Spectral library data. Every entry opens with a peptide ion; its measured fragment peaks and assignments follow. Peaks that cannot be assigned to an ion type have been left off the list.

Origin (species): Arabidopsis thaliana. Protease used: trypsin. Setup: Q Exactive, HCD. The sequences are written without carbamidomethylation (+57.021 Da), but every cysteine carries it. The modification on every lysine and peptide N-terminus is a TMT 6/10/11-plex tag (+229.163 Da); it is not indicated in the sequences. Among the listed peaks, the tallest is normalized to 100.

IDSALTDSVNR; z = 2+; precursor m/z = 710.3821
158.091 10 y1-17
175.118 31 y1
230.169 100 whole tag
272.134 10 y2-17
315.257 10 a1
343.254 17 b1
458.286 19 b2
475.260 42 y4
545.310 9 b3
616.347 18 b4
729.432 6 b5
945.497 14 b7
962.489 8 y9
Certainty: very high, 99%